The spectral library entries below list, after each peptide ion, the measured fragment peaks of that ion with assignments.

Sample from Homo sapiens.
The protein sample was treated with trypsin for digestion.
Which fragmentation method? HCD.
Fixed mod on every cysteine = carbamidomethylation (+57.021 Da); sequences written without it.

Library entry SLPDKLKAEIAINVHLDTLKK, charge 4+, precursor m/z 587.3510
- 110.072:4 imm H
- 120.081:2
- 128.107:3
- 129.103:25 y1-H2O
- 130.087:6 y1-NH3
- 147.113:11 y1
- 173.129:100 a2
- 201.087:2 int(AE)
- 201.124:23 b2
- 213.087:4 int(PD)
- 257.248:1
- 275.208:3 y2
- 291.684:2
- 341.182:5 int(PDK)
- 385.208:2 int(AEIA)
- 427.758:4 y7^2
- 436.256:2
- 448.267:3
- 454.267:7 int(LPDK)
- 477.291:2 y8^2
- 483.785:2
- 489.340:5 y4
- 532.820:3
- 533.069:4
- 533.321:3
- 537.321:25 y19^4
- 537.572:32 y19^4+i
- 540.326:2
- 582.365:3 int(PDKLK)
- 590.859:3 y10^2
- 597.350:2
- 604.366:5 y5
- 626.378:4 y11^2
- 645.401:3 y17^3
- 646.882:2
- 647.382:2
- 653.401:2 int(PDKLKA)
- 654.388:2 b6
- 673.392:2
- 682.917:3 y12^2
- 684.077:2
- 710.090:7
- 715.411:2
- 716.092:39 y19^3
- 717.442:12 y6
- 718.455:4
- 747.435:2 y13^2
- 782.452:2
- 782.963:4 y14^2
- 829.467:2
- 847.003:2 y15^2
- 848.009:2
- 854.511:6 y7
- 895.533:3
- 896.518:2
- 904.040:2
- 927.523:2
- 936.541:4 y8-NH3
- 953.573:2 y8
- 966.558:2
- 1000.590:2
- 1001.078:2
- 1067.620:2 y9
- 1079.638:1
Chance of being right: 99%

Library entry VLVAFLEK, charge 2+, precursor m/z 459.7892
- 120.082:6 imm F
- 129.104:3 y1-H2O
- 130.088:2 y1-NH3
- 143.120:2 int(VA-CO)
- 147.114:4 y1
- 167.057:2
- 171.115:3 int(VA)
- 185.167:78 a2
- 199.182:2
- 213.162:40 b2
- 219.115:4 int(AF)
- 225.045:2
- 233.167:4 int(FL-CO)
- 239.097:3
- 240.136:2
- 243.137:3 int(LE)
- 258.148:8 y2-H2O
- 261.163:3 int(FL)
- 273.162:4
- 276.158:12 y2
- 284.200:2 int(LVA)
- 299.065:3
- 312.230:2 b3
- 318.185:16 int(VAF)
- 332.200:5 int(AFL)
- 342.206:1
- 353.714:2 y6^2
- 389.243:14 y3
- 390.204:3 int(FLE)
- 403.274:4
- 431.271:5 int(LVAF)
- 447.230:1
- 515.293:2
- 532.318:2
- 536.314:18 y4
- 560.314:4
- 607.352:39 y5
- 688.406:1 y6-H2O
- 690.363:2
- 706.421:100 y6
- 819.505:23 y7
Chance of being right: 99%

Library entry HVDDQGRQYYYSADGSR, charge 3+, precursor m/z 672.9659
- 110.072:25 imm H
- 134.947:1
- 136.075:2 imm Y
- 138.066:2
- 168.281:3
- 168.365:4
- 175.119:2 y1
- 177.035:1
- 186.920:2
- 205.816:2
- 209.140:30 a2
- 237.135:46 b2
- 294.949:2
- 313.025:3
- 319.173:34 y3
- 326.292:2
- 352.163:3 b3
- 404.689:4 b7^2
- 448.222:3
- 467.188:16 b4
- 490.588:2
- 550.253:9 b9^2
- 592.270:12 y6
- 613.203:3
- 615.230:4
- 624.238:37
- 628.210:16
- 631.781:10 b10^2
- 646.225:3
- 654.213:8
- 654.705:7
- 655.204:11
- 656.311:3
- 666.969:8
- 667.293:15 precursor-NH3^3
- 713.319:4 b11^2
- 713.815:4 b11^2+i
- 714.827:3
- 755.337:9 y7
- 756.328:3
- 756.834:3 b12^2
- 766.855:3 y13-H2O^2
- 775.853:32 y13^2
- 833.366:14 y14^2
- 849.860:19 b14^2
- 882.376:3 y15-NH3^2
- 890.881:100 y15^2
- 940.414:40 y16^2
- 1380.847:3
- 1463.580:3
Chance of being right: 99%

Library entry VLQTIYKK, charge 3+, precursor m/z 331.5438
- 129.103:100 y1-H2O
- 130.079:2
- 130.087:22 y1-NH3
- 131.111:4
- 131.119:36
- 136.076:41 imm Y
- 140.071:5
- 147.114:29 y1
- 147.122:2
- 171.037:3
- 173.130:3
- 185.093:6
- 185.166:52 a2
- 185.182:4
- 187.145:8 int(TI-CO)
- 194.094:3
- 212.104:14
- 213.160:8 b2
- 215.139:6 int(TI)
- 216.049:4
- 216.623:3
- 225.125:17
- 242.150:32 int(LQ)
- 247.147:5
- 249.161:6
- 256.004:6
- 257.198:8 y2-H2O
- 258.182:4 y2-NH3
- 275.209:30 y2
- 288.983:7
- 292.167:53 int(YK)
- 310.177:6
- 325.187:7 int(LQT-H2O)
- 343.197:7 int(LQT)
- 373.222:9
- 378.206:5 int(TIY)
- 381.732:28 y6-H2O^2
- 382.226:48 y6-NH3^2
- 401.888:4
- 420.263:5 y3-H2O
- 421.252:4
- 429.234:4
- 429.757:8
- 438.272:54 y3
- 447.278:17 y7^2
- 524.312:5
- 551.358:14 y4
- 567.254:4
- 652.408:70 y5
- 763.441:17 y6-NH3
- 780.467:15 y6
Chance of being right: 99%

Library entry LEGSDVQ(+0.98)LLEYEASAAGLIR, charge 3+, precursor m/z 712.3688
- 102.055:13 imm E
- 110.071:4
- 120.081:53
- 128.107:7
- 129.065:5 int(AG)
- 129.102:23
- 130.086:13
- 136.076:100 imm Y
- 147.113:15
- 169.097:6
- 175.119:30 y1
- 185.164:4
- 187.108:6
- 197.129:4
- 201.086:6 int(EA)
- 210.025:5
- 211.144:4
- 215.139:15 a2
- 221.130:6
- 223.181:13
- 228.134:7
- 229.119:4 int(VQ(+0.98))
- 233.128:4
- 239.139:5
- 242.150:6 int(AGL)
- 243.134:16 b2
- 247.109:4
- 251.175:4
- 261.122:6
- 265.117:8 int(EY-CO)
- 271.176:6 y2-NH3
- 282.180:4
- 288.205:4 y2
- 293.113:14 int(EY)
- 294.181:5
- 310.175:13
- 323.133:5
- 365.217:6
- 389.181:17
- 458.307:24 y4
- 461.998:4
- 488.193:4
- 505.141:6
- 505.219:4
- 518.303:8
- 529.348:27 y5
- 600.385:21 y6
- 601.281:4 b6
- 669.339:4
- 676.889:5
- 687.418:32 y7
- 688.411:7
- 735.393:4
- 758.455:42 y8
- 791.549:4
- 843.414:6 b8
- 863.478:6
- 887.495:18 y9
- 934.516:6
- 995.593:7
- 1023.259:5
- 1050.555:15 y10
- 1085.538:4 b10
- 1168.627:5
Chance of being right: 99%